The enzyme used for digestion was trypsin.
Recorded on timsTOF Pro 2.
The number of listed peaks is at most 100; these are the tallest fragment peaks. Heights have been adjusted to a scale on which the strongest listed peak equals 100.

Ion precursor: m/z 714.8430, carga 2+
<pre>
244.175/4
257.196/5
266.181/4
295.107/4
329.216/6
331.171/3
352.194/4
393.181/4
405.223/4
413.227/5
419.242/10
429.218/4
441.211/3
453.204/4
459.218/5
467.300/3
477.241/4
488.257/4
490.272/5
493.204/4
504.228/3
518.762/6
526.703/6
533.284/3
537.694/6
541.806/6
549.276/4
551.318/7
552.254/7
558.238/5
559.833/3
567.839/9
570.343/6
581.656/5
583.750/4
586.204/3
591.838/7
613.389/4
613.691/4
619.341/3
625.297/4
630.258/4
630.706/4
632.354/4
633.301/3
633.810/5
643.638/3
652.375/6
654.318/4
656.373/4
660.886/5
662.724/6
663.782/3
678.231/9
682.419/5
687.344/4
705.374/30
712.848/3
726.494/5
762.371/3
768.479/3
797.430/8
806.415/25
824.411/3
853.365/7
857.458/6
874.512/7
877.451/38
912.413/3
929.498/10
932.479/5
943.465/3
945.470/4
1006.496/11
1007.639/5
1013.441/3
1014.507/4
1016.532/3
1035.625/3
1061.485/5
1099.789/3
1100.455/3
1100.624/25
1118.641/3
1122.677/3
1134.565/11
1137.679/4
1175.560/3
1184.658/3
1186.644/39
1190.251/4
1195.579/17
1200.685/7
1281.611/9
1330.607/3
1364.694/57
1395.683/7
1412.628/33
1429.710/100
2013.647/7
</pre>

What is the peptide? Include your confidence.
FM(ox)KEATTNAPFR
ID confidence: very high

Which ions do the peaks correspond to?
| m/z | ion |
|---|---|
| 295.107 | b2 |
| 419.242 | y3 |
| 490.272 | y4 |
| 552.254 | b4 |
| 687.344 | y6-H2O |
| 705.374 | y6 |
| 806.415 | y7 |
| 877.451 | y8 |
| 1006.496 | y9 |
| 1281.611 | y11 |

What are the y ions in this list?
y3, y4, y6, y7, y8, y9 and y11.

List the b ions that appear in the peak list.
b2 and b4.

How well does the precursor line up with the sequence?
Taking 714.8506 as the calculated m/z, the error equals -10.7 ppm.

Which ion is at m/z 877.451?
m/z 877.451 is labelled y8, which refers to the last 8 residues (ATTNAPFR), charge 1+.